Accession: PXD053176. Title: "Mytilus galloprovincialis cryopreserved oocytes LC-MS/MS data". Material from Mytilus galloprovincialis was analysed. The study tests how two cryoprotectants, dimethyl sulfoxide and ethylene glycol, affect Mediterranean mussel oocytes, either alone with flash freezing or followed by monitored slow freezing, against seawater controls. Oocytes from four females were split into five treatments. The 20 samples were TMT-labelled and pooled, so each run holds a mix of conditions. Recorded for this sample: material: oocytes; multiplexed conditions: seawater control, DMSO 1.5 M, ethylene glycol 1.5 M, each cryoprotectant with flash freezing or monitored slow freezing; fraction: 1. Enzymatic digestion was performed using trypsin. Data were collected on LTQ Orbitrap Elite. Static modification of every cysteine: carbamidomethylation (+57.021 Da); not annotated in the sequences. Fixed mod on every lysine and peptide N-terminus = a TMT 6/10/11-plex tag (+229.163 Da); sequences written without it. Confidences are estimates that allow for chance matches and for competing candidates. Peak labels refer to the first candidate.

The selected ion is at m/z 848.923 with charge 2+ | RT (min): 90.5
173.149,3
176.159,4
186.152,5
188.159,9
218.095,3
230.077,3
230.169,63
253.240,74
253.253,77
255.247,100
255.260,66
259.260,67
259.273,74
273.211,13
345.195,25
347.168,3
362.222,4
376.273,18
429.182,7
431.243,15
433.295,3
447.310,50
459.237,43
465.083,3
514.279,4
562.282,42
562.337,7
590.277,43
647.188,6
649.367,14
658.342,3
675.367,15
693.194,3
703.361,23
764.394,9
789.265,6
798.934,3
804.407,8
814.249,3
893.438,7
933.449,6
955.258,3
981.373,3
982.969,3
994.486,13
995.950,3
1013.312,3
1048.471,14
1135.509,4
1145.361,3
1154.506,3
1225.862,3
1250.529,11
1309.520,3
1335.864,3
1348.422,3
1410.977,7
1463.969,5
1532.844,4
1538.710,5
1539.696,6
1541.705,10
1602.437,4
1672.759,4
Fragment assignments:
ion	m/z
whole tag	230.169
y(2)	447.310
b(2)	459.237
b(3)	590.277
a(3)	562.282
b(1)	345.195
b(4)	703.361
y(1)	376.273
a(2)	431.243
a(4)	675.367
y(4)	649.367
b(7)	1048.471
y(7)	994.486
b(9)	1250.529
y(5)	764.394
b(5)	804.407
y(6)	893.438
y(3)	562.337
b(6)	933.449
b(8)	1135.509
Proposed peptide: DNMITEDSDAK 99%
Modified residues: only the fixed ones
Monoisotopic mass: 1695.8391 Da
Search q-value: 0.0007
Source protein: ATP synthase subunit alpha (MGAL_10B056553, A0A8B6CRC1)
Residues: 527-537
Precursor neutral mass: 1695.831 Da
Order not shown by the fragments: none